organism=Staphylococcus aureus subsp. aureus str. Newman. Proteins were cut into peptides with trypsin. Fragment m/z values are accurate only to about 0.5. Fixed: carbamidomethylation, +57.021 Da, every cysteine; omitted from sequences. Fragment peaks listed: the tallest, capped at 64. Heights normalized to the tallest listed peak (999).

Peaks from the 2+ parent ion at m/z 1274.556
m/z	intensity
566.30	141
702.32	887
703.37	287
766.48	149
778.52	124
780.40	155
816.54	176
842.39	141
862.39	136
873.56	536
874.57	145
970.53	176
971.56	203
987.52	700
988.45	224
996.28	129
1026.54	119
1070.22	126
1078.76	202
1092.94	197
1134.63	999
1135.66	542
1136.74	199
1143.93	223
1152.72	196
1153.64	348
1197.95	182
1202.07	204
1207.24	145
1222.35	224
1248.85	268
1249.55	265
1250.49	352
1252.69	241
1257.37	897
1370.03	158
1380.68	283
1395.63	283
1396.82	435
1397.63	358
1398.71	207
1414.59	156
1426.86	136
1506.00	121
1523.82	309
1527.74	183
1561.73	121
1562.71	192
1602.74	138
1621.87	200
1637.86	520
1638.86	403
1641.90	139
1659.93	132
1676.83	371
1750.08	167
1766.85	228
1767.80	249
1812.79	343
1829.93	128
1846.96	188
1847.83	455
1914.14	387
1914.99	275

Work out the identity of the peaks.
702.32 [y6], 816.54 [y7 +N], 873.56 [y8 +G], 987.52 [y9 +N], 1134.63 [y10 +F], 1395.63 [y12 +NF], 1523.82 [y13 +Q], 1637.86 [y14 +N], 1766.85 [y15 +E], 1914.14 [y16 +F], 1078.76 [y18^2 +NQ], 1153.64 [b9], 1414.59 [b11 +NF], 1561.73 [b12 +F], 1846.96 [b15 +NGN], 970.53 [y9-NH3], 1249.55 [b10-H2O], 1829.93 [b15-NH3], 703.37 [y6 13C], 874.57 [y8 13C], 988.45 [y9 13C], 1135.66 [y10 13C], 1638.86 [y14 13C], 1767.80 [y15 13C], 1914.99 [y16 13C]

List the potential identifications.
MNFNQFENQNFFNGNPSDTFK[+8.0142]
P(correct): 99%

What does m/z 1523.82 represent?
It is y13 at m/z 1523.82: the last 13 residues (QNFFNGNPSDTFK), charge 1+.